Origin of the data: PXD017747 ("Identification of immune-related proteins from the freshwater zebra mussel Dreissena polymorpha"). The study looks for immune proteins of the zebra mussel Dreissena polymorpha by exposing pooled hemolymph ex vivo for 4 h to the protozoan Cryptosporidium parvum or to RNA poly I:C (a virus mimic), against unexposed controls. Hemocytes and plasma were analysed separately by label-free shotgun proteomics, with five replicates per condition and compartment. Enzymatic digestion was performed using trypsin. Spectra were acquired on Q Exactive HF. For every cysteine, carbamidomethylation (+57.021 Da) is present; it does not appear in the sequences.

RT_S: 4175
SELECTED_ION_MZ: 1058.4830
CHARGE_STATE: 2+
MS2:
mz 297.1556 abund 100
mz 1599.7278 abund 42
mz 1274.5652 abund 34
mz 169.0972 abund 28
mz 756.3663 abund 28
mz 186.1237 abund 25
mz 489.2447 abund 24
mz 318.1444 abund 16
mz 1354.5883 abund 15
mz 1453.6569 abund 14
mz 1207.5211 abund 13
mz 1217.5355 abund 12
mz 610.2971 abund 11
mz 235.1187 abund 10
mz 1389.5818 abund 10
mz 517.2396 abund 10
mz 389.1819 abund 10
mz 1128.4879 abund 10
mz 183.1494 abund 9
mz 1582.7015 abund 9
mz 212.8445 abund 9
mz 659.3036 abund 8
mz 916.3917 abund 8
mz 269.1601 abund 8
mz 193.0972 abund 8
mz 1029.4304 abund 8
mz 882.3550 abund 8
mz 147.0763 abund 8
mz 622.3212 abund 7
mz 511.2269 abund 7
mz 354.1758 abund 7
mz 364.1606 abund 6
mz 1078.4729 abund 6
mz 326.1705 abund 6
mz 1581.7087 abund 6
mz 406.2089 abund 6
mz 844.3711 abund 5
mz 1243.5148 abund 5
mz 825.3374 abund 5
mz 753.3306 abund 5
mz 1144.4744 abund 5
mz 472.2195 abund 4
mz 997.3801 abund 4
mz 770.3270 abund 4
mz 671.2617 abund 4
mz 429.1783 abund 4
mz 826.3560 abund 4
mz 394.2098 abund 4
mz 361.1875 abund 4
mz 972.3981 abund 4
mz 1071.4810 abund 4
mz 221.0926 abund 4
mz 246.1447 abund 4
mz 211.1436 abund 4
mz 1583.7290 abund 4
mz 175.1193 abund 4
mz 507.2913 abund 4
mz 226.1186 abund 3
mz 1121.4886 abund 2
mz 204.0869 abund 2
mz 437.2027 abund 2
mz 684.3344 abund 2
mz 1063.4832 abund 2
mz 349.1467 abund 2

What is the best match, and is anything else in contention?
GYPAQPIDGPGFCPHEFVQ
Conf.: 99%

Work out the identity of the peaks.
y1 +Q: 147.0763
y2 +V: 246.1447
y5 +HEF: 659.3036
y6 +P: 756.3663
y7 +C: 916.3917
y8 +F: 1063.4832
y10 +PG: 1217.5355
y11 +G: 1274.5652
y12 +D: 1389.5818
y14 +PI: 1599.7278
b2 +GY: 221.0926
b3 +P: 318.1444
b4 +A: 389.1819
b5 +Q: 517.2396
y14-H2O: 1581.7087
y14-NH3: 1582.7015
a2: 193.0972
a4: 361.1875
a5: 489.2447
internal PAQ: 297.1556
internal PID: 326.1705
internal PHE: 364.1606
internal PAQP: 394.2098
internal PAQPI: 507.2913
internal PHEF: 511.2269
internal PHEFV: 610.2971
internal PAQPID: 622.3212

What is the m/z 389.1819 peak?
Assignment for m/z 389.1819: b4, i.e. the first 4 residues (GYPA), charge 1+.

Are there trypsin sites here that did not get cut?
None were missed.

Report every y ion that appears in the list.
y1, y2, y5, y6, y7, y8, y10, y11, y12 and y14.

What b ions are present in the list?
b2, b3, b4 and b5.